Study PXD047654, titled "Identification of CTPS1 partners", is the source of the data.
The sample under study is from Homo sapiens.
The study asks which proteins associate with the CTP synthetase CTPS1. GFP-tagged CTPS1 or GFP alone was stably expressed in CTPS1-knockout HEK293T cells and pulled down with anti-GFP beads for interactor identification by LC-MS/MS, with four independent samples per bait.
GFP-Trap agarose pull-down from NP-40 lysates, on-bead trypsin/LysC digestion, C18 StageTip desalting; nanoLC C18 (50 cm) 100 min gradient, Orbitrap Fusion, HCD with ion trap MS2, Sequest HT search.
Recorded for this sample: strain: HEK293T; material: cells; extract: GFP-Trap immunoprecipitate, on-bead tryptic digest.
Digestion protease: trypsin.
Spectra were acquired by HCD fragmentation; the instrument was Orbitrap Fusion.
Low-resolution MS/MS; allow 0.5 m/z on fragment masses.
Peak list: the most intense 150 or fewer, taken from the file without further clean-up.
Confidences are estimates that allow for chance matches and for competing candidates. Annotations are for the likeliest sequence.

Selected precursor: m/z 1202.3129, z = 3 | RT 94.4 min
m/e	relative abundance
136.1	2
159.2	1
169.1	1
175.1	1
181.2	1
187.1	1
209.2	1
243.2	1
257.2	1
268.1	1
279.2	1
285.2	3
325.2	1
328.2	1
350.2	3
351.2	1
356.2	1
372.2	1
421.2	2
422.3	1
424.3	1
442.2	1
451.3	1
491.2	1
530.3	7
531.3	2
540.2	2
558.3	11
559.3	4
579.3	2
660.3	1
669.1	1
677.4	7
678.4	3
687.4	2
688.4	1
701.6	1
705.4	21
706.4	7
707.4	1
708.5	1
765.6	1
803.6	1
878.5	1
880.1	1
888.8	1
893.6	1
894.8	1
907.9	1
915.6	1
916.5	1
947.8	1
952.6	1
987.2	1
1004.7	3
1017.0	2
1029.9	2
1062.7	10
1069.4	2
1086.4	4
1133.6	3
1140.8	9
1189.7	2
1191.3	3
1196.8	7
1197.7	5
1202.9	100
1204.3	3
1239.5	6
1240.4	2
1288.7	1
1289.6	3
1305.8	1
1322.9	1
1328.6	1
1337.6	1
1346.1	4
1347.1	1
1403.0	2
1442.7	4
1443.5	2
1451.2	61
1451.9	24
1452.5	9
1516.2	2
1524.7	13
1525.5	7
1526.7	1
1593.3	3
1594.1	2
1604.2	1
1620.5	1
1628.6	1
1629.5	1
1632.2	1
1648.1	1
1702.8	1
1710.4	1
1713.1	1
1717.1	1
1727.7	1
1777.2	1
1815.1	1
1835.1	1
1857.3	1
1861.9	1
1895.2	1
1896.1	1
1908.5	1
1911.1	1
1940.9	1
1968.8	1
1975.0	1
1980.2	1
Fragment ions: 175.1 is y1 | 579.3 is y4 | 1004.7 is y17^2 | 1069.4 is y18^2 | 1133.6 is y19^2 | 1189.7 is y20^2 | 1239.5 is y21^2 | 1288.7 is y22^2 | 1346.1 is y23^2 | 1451.2 is y25^2 | 1524.7 is y26^2 | 1593.3 is y27^2 | 1062.7 is y27^3 | 1140.8 is y29^3 | 350.2 is b3 | 421.2 is b4 | 558.3 is b5 | 705.4 is b6 | 540.2 is b5-H2O | 687.4 is b6-H2O | 1451.9 is b13-NH3 | 530.3 is a5 | 677.4 is a6 | 1196.8 is precursor-H2O^3 | 136.1 is Y immonium | 351.2 is b3 iso1 | 422.3 is b4 iso1 | 559.3 is b5 iso1 | 706.4 is b6 iso1
Shortlist:
1) SVYAHFPINVVIQENGSLVEIRNFLGEKYIR 0.99
PTMs: none | Chemical formula: C166H258N44O46 | Share of listed intensity explained: 53% | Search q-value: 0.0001 | Species: Homo sapiens | Order not shown by the fragments: S1-V2, P7-I8, N15-E27, K28-I30